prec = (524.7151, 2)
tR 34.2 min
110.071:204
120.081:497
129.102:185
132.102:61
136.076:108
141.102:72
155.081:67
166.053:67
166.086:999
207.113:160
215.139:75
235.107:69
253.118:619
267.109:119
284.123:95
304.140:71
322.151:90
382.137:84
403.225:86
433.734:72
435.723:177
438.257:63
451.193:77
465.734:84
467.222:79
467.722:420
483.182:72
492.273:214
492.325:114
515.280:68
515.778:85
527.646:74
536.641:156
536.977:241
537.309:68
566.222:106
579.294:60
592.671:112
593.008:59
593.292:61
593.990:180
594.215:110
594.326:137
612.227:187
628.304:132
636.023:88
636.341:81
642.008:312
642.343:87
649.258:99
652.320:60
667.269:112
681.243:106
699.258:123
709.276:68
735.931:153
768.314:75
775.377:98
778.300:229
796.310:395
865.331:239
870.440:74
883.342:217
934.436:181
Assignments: 166.09 = y(1), 253.12 = y(2), 322.15 = b(3), 451.19 = b(4), 566.22 = b(5), 667.27 = b(6), 796.31 = b(7), 883.34 = b(8), 235.11 = y(2)-H2O, 304.14 = b(3)-H2O, 649.26 = b(6)-H2O, 778.30 = b(7)-H2O, 865.33 = b(8)-H2O, 768.31 = a(7), 267.11 = HE internal, 382.14 = HED internal, 483.18 = HEDT internal, 709.28 = PHEDTE internal, 110.07 = imm H, 120.08 = imm F
Sequence: SPHEDTESF
Assignment confidence: 99%
Elemental formula: C44H61N11O19; Precursor mass error: +1.1 ppm; Matched intensity: 46%; Bond coverage: 6 of 8; Taxon: Homo sapiens; Precursor neutral mass: 1047.416 Da; Order taken from the database: S1-H3

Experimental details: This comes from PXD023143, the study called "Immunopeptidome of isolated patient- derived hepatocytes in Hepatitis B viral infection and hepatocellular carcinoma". The sample is from Homo sapiens. Sample conditions: extract: HLA-I bound peptides (immunoprecipitation). The analysis was done without digesting the sample with a protease. MS instrument: Orbitrap Fusion Lumos | fragmentation: HCD.